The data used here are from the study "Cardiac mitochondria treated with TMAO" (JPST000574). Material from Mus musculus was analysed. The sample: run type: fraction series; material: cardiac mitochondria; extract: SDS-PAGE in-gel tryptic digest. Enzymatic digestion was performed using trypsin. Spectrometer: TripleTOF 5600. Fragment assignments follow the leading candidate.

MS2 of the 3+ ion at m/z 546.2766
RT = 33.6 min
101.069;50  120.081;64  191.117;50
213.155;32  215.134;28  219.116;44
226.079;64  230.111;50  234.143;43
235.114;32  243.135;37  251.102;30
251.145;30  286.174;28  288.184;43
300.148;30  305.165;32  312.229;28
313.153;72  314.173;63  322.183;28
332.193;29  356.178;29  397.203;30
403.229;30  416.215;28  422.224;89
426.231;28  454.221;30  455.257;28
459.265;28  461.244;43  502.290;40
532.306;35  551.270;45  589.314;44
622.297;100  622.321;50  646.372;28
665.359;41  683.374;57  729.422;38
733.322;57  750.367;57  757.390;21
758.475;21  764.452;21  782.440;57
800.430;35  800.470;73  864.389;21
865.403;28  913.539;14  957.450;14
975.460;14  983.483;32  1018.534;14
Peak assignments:
mz,ion
234.143,y2
422.224,y4
551.270,y5
622.297,y6
750.367,y7
864.389,y8
219.116,b2
332.193,b3
461.244,b4
733.322,y7-NH3
191.117,a2
120.081,imm(F)
Sequence: AFLEALQNQAETSSK [99%]
Molecular formula: C70H113N19O26; Precursor mass error: -1.5 ppm; Share of listed intensity explained: 29%; Cleavages seen: 9 of 14; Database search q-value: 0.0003; Protein match: Heat shock protein 75 kDa, mitochondrial (Trap1, Q9CQN1); Protein's organism: Mus musculus; Precursor neutral mass: 1635.808 Da; Residues whose order the peaks leave open: A1-F2, A5-Q7, T12-S13, S14-K15